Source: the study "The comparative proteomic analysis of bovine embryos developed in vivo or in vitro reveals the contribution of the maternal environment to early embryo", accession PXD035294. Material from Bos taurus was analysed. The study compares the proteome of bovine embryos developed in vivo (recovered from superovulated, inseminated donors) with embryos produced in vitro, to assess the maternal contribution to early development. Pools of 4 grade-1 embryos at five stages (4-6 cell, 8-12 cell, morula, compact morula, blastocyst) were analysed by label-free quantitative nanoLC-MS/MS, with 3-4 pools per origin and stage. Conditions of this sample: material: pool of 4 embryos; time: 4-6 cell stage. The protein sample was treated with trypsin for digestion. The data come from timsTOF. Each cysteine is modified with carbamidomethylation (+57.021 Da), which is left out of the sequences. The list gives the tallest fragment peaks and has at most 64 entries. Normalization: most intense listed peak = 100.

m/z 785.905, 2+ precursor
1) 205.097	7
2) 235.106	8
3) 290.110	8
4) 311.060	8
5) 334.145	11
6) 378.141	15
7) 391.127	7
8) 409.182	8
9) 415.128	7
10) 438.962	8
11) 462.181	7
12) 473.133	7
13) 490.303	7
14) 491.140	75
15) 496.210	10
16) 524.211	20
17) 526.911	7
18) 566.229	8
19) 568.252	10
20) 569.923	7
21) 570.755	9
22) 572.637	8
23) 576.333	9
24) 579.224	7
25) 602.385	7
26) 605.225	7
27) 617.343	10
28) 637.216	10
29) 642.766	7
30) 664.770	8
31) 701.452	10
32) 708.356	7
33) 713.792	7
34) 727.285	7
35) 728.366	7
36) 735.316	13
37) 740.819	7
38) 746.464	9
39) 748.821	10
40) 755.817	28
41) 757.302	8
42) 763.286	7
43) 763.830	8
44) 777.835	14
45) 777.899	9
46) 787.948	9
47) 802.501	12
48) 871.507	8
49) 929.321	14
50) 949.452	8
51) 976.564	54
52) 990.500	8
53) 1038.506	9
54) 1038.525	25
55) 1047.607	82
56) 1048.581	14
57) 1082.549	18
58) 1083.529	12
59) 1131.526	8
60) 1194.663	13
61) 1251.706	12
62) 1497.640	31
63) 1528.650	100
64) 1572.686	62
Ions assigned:
m/z 602.39: y5+
m/z 701.45: y6+ +V
m/z 802.50: y7+ +T
m/z 976.56: y9+ +SS
m/z 1047.61: y10+ +A
m/z 1194.66: y11+ +F
m/z 1251.71: y12+ +G
m/z 524.21: b5+
m/z 617.34: y12-H2O++
m/z 409.18: internal-GFGF
Hits:
1. DGFGFASSTVLQLTK: 0.99
Modifications: none | Monoisotopic mass: 1569.8039 Da | Cleavages seen: 7 of 14 | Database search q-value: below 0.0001 | Protein's organism: Bos taurus | Neutral mass: 1569.795 Da